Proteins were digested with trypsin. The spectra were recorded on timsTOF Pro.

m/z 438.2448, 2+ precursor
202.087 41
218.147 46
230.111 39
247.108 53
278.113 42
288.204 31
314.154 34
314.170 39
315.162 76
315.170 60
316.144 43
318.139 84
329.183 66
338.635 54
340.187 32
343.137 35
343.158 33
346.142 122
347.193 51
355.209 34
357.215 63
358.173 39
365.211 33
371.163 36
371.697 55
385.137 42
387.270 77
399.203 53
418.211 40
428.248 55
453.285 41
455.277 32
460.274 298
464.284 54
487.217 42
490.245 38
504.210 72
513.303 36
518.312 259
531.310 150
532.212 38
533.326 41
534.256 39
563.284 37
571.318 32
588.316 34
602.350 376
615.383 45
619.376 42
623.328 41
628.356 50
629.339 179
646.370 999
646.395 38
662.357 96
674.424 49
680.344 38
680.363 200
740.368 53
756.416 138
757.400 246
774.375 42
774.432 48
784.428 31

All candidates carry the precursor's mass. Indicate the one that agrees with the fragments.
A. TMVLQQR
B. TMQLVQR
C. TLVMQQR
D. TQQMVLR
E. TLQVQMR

Option D.

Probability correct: 99%
Explained peaks: b2 at 230.111; y2 at 288.204; y5-NH3++ at 315.170; b3 at 358.173; y3 at 387.270; y4 at 518.312; y5-NH3 at 629.339; y5 at 646.370; y6-NH3 at 757.400; y6 at 774.432